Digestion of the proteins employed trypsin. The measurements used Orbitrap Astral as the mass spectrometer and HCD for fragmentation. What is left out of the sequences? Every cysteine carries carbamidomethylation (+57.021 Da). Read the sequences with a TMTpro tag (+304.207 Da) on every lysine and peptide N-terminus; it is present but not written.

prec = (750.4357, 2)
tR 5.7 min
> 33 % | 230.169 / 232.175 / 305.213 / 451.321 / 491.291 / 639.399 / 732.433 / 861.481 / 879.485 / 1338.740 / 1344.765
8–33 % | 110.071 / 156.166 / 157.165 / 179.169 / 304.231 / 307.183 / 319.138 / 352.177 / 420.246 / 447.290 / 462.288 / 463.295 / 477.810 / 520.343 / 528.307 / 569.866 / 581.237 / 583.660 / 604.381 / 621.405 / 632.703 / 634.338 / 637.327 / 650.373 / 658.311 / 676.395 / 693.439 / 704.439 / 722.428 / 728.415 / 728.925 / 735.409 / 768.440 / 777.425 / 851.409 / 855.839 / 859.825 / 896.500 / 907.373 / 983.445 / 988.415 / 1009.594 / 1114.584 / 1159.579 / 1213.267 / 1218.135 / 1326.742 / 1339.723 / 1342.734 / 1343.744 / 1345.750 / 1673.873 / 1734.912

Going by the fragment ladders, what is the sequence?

The precursor sits at m/z 750.4357 with charge 2+, so the neutral mass is 1498.857 Da.

y series (read from the C-terminus; start 19.018, water plus a proton):
y1 451.321: +432.303 = K(+304.21)
y3 639.399: +188.078 = tentatively G + M, or S + T, order unknown
y4 768.440: +129.041 = E
y5 896.500: +128.060 = Q
y6 1009.594: +113.094 = L/I
MH+ exceeds the last y ion by 490.27, corresponding to W with the terminal +304.21

Beginning at a proton (1.007), read the b ions from the N-terminus:
b1 491.291: +490.284 = W with the terminal +304.21
b2 604.381: +113.090 = L/I
b3 732.433: +128.052 = Q
b4 861.481: +129.048 = E
Interval from the last b ion to the full peptide (MH+ less H2O): 620.37 = a stretch that the mass alone does not identify

Combined: WLQE[188.078]K. These steps give only the mass of each gap. L = Leu or Ile.

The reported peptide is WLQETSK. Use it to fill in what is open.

188.078 Da is TS, whose residues add up to 188.080.
Its calculated mass is 1498.864 Da, and the precursor gives 1498.857.

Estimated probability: 0.98
Assigned peaks: tag ion (305.213) | y1 (451.321) | a1 (463.295) | b1 (491.291) | y2-H2O (520.343) | b2 (604.381) | y3 (639.399) | a3 (704.439) | b3 (732.433) | y4 (768.440) | b4 (861.481) | y5-NH3 (879.485) | y5 (896.500) | y6 (1009.594)